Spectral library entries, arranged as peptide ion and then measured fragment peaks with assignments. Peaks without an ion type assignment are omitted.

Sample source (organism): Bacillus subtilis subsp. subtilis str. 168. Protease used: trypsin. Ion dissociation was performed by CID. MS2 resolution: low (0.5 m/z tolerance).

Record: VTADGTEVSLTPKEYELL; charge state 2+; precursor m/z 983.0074
674.32 104 b7
773.41 202 b8
873.54 92 y7-H2O
891.47 999 y7
892.58 283 y7 isotope
917.65 542 b17++
955.57 447 b10-H2O
956.56 170 b10-H2O isotope
992.59 144 y8
1056.56 254 b11-H2O
1057.54 116 b11-H2O isotope
1105.72 174 y9
1192.69 505 y10
1193.73 214 y10 isotope
1291.83 123 y11
1292.84 80 y11 isotope
1720.85 181 b16
Estimated probability: 0.99

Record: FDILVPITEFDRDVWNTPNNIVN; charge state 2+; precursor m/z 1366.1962
588.36 260 b5
670.46 661 y6
771.54 215 y7
868.51 133 y8-NH3
885.63 178 y8
1054.77 284 y9-NH3
1055.58 110 y9-NH3 isotope
1071.74 257 y9
1072.76 138 y9 isotope
1175.85 79 b10
1251.03 617 b21++
1290.91 234 b11
1441.91 110 y12
1446.99 110 b12
1562.21 101 b13
1633.00 95 a14
1661.02 999 b14
1662.09 383 b14 isotope
1704.05 181 y14
1833.03 99 y15
1847.17 706 b15
1848.14 184 b15 isotope
1934.10 127 y16
1935.20 147 y16 isotope
1961.23 581 b16
1962.23 570 b16 isotope
Estimated probability: 0.99

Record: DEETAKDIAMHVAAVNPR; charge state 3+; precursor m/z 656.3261
432.43 161 y8++
485.35 88 y4
556.30 234 y5
557.38 35 y5 isotope
575.11 150 y16+++
590.00 259 y11++
618.11 149 y17+++
621.21 335 b11++
627.35 999 y6
628.34 259 y6 isotope
638.43 121 y12-H2O++
647.48 79 y12++
670.96 198 b12++
706.66 93 b13++
711.63 138 y13++
726.45 393 y7
727.48 84 y7 isotope
741.79 65 b14++
747.12 106 y14++
789.27 142 b7
797.43 86 y15++
973.51 65 b9
1104.45 307 b10
1105.50 84 b10 isotope
Estimated probability: 0.99

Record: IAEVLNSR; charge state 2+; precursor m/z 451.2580
185.13 730 b2
314.14 209 b3
376.15 293 y3
413.33 338 b4
442.46 974 parent-H2O++
489.34 590 y4
490.36 76 y4 isotope
526.28 207 b5
588.41 319 y5
589.44 75 y5 isotope
717.42 999 y6
718.57 149 y6 isotope
Estimated probability: 0.98